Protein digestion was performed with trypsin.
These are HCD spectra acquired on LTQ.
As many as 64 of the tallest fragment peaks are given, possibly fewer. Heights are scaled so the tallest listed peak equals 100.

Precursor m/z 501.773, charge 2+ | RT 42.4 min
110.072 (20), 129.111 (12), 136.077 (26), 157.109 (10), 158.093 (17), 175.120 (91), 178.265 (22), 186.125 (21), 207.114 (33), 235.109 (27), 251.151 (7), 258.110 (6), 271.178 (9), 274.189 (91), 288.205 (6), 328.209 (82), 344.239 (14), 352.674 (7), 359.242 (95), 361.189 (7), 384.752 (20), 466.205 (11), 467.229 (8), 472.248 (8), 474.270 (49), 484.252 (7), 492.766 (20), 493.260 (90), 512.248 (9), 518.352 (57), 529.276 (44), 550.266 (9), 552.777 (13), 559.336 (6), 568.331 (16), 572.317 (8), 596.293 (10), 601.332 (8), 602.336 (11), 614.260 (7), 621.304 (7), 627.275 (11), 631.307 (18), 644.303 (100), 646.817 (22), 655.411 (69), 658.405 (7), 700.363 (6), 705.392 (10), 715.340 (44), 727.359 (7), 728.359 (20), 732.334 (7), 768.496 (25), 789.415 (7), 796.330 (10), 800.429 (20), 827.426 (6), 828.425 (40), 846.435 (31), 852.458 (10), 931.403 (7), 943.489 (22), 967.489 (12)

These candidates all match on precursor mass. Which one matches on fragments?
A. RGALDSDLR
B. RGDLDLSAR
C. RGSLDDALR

Choice C, RGSLDDALR. Match counts for b and y ions: 6 for A, 4 for B and 10 for C.

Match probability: 99%
Annotated peaks: 157.109 is y1-H2O; 158.093 is y1-NH3; 175.120 is y1; 271.178 is y2-NH3; 288.205 is y2; 359.242 is y3; 474.270 is y4; 492.766 is parent-H2O²⁺; 493.260 is parent-NH3²⁺; 512.248 is b5-NH3; 529.276 is b5; 627.275 is b6-NH3; 644.303 is b6; 715.340 is b7; 789.415 is y7; 800.429 is a8; 828.425 is b8; 846.435 is y8